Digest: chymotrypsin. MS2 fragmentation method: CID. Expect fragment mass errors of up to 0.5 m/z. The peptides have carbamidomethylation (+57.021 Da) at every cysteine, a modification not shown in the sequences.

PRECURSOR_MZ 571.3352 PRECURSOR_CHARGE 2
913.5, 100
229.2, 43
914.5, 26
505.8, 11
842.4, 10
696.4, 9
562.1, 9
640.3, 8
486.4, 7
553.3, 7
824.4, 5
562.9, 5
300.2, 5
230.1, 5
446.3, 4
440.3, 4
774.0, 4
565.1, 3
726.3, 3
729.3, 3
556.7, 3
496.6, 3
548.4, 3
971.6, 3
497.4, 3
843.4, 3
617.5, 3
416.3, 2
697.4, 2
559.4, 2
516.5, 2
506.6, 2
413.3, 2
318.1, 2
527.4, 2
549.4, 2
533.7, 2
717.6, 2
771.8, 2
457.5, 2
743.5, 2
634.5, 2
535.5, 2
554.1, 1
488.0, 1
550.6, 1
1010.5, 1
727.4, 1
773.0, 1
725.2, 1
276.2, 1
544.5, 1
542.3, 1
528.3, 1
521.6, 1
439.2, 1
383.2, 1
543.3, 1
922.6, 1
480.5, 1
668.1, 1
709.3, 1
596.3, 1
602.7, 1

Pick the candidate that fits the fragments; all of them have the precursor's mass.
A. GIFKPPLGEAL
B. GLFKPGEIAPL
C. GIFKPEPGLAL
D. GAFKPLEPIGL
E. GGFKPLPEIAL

Option B: GLFKPGEIAPL. b and y ions matched: 10 for A, 17 for B, 10 for C, 5 for D and 6 for E.

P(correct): 99%
Peak labels: 229.2 y2 | 318.1 b3 | 413.3 y4 | 446.3 b4 | 486.4 y9(2+) | 505.8 b10(2+) | 562.1 precursor-H2O(2+) | 696.4 y7 | 697.4 y7+i | 729.3 b7 | 842.4 b8 | 843.4 b8+i | 913.5 b9 | 914.5 b9+i | 971.6 y9